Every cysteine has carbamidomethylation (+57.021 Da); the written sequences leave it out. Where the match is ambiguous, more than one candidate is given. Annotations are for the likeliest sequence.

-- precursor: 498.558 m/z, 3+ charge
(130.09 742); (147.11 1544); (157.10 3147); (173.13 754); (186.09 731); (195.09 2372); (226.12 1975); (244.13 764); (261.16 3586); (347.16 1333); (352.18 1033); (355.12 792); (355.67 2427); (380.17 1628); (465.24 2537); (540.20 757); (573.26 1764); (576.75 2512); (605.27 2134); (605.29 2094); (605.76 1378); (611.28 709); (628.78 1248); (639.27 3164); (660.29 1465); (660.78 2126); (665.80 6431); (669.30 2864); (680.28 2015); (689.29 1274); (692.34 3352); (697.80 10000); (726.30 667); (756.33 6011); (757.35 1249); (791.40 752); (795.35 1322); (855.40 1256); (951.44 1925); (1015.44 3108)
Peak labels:
| m/z | ion |
|---|---|
| 147.11 | y1 +K |
| 261.16 | y2 +N |
| 465.24 | y4 +GF |
| 669.30 | y6 +GM[+15.9949] |
| 756.33 | y7 +S |
| 855.40 | y8 +V |
| 1015.44 | y9 +C |
| 576.75 | y10²⁺ +H |
| 697.80 | y13²⁺ +GQG |
| 157.10 | b2 +VG |
| 639.27 | b6 |
| 130.09 | y1-NH3 |
| 244.13 | y2-NH3 |
| 692.34 | y7-CH4SO |
| 791.40 | y8-CH4SO |
| 951.44 | y9-CH4SO |
| 660.29 | y12-H2O²⁺ |
| 660.78 | y12-NH3²⁺ |
| 665.80 | y13-CH4SO²⁺ |
| 689.29 | y13-NH3²⁺ |
| 611.28 | a6 |
| 186.09 | int. GQ |
| 195.09 | int. GH |
| 355.12 | int. GHC |
| 380.17 | int. GQGH |
Candidate: VGQGHCVSGM[+15.9949]GFNK [99%]
Modified residues: oxidation on M10
Chemical formula: C61H96N20O20S2
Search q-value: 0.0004
From protein: Fibrillin-2 (FBN2, P35556)
Protein's organism: Homo sapiens
Stretches of unproven order: Q3-G4, G9-M10, G11-F12

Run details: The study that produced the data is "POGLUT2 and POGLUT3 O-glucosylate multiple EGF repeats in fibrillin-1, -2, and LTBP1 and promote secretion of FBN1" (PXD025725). Species sampled: Homo sapiens. Sample details: strain: HEK293T; material: recombinant protein purified from conditioned medium; genotype: wild type; protein: FBN2 C-terminal fragment. Enzyme: trypsin. Instrument = Q Exactive; fragmentation = HCD.